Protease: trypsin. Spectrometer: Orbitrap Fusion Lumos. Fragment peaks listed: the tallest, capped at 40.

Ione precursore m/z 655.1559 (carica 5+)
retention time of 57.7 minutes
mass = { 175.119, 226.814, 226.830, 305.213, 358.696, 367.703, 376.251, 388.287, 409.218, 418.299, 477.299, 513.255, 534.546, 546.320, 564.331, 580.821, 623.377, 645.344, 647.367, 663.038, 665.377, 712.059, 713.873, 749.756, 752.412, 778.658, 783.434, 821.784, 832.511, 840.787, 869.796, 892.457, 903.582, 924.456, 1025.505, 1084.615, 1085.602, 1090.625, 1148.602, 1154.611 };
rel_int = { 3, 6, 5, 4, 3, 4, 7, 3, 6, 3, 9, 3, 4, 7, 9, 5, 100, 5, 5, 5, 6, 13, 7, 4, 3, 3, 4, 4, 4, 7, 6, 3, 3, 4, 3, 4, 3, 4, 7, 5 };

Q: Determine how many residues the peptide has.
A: Its length is 21 residues.

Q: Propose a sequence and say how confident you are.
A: [TMTpro]-ATSTSGDTLFQK[TMTpro]HEGFK[TMTpro]DAYR (prob. 99%)

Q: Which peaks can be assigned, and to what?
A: {"175.119": "y1", "305.213": "whole tag", "376.251": "b1", "409.218": "y3", "477.299": "b2", "546.320": "b3-H2O", "564.331": "b3", "580.821": "y7^2+", "645.344": "y8^2+", "647.367": "b4-H2O", "663.038": "y11^3+", "665.377": "b4", "712.059": "y12^3+", "713.873": "y9^2+", "749.756": "y13^3+", "752.412": "b5", "783.434": "y14^3+", "821.784": "y15^3+", "840.787": "y16^3+", "869.796": "y17^3+", "924.456": "b7", "1025.505": "b8", "1085.602": "y6-H2O"}